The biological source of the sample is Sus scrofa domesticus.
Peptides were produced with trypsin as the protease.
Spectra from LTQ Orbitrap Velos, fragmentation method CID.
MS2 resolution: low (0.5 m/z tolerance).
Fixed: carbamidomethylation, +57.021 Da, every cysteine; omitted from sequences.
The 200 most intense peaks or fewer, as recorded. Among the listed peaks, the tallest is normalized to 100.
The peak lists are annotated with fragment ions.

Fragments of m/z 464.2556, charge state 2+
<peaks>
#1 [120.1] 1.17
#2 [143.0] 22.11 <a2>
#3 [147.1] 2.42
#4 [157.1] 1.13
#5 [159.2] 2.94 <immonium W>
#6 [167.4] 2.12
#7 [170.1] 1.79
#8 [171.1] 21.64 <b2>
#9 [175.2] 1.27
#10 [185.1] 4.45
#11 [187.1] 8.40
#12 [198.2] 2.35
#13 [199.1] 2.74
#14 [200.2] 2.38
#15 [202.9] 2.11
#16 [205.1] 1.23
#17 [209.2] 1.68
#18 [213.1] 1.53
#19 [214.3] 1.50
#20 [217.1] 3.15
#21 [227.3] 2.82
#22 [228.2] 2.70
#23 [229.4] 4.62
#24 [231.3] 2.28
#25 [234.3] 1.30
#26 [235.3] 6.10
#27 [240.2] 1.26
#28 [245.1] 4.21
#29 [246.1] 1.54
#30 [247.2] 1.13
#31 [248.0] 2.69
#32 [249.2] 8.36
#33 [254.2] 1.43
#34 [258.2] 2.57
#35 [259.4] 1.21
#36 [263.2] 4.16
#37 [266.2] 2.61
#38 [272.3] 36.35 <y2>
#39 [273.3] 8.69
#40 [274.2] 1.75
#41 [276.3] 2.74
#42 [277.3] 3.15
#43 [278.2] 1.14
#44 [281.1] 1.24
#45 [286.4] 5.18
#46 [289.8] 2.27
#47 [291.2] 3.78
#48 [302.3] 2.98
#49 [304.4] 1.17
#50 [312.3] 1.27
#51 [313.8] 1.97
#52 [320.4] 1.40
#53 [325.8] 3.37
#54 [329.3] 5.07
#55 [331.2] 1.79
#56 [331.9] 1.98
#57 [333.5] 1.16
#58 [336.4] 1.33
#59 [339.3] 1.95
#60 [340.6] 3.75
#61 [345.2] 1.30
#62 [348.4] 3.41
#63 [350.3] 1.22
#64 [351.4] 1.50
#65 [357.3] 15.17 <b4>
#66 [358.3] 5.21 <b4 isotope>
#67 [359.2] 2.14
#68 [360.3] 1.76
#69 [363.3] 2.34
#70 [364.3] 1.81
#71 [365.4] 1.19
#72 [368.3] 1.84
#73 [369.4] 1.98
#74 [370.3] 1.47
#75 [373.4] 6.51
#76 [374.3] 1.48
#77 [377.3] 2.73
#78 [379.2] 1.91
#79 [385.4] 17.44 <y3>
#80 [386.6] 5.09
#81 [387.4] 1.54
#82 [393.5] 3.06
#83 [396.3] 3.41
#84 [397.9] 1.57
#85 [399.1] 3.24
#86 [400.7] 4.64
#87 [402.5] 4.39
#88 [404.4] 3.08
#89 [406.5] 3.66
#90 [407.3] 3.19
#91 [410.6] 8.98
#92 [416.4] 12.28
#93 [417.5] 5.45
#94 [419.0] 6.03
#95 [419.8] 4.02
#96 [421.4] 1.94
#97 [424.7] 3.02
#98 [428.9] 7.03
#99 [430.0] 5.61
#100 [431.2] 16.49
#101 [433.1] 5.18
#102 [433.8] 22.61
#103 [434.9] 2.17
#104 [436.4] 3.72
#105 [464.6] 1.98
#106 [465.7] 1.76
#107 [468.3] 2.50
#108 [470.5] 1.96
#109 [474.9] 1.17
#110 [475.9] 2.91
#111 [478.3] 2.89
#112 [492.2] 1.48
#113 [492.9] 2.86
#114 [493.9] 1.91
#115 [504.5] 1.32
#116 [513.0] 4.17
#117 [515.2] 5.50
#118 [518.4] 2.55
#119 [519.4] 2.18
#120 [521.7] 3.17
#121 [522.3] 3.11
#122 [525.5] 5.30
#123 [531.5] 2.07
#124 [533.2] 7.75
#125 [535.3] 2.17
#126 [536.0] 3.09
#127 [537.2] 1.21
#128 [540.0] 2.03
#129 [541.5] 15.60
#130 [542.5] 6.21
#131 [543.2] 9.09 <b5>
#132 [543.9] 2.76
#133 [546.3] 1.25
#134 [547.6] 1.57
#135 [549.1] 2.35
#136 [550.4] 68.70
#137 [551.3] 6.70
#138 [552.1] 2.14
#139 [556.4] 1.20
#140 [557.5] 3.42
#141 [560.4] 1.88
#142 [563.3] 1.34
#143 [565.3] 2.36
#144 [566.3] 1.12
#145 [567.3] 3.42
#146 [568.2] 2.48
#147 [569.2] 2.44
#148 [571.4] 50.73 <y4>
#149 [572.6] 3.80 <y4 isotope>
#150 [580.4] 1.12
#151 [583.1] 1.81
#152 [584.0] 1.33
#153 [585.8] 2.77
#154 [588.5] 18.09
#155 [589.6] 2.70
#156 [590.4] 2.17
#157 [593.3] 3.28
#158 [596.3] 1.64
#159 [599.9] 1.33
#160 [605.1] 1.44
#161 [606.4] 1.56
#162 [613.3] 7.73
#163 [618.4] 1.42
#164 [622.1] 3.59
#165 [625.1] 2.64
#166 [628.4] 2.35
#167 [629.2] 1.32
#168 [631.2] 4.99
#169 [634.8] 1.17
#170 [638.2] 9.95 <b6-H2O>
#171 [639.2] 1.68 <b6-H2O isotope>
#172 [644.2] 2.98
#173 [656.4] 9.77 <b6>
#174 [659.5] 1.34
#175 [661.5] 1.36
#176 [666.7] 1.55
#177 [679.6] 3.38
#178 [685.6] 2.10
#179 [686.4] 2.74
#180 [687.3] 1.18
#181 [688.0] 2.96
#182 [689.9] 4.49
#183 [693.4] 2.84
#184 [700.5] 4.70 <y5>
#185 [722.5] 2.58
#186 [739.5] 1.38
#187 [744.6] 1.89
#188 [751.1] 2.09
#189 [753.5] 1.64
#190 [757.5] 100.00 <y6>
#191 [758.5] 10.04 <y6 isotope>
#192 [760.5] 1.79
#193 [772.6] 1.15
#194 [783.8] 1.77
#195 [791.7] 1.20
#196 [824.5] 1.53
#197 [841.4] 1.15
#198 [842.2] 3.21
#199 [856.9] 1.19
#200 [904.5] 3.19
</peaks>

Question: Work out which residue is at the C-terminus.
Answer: Arginine (R)

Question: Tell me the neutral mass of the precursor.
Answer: Multiplying (m/z − 1.00728) by 2 gives a neutral mass of 926.497 Da.

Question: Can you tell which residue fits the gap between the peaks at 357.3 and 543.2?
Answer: The gap amounts to 185.9; the matching residue is tryptophan (W) at residue mass 186.1.

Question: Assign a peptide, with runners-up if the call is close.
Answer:
#1 AVGEWLPR (confidence 99%)

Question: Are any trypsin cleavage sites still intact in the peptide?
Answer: No, none.

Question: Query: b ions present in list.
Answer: b2, b4, b5 and b6.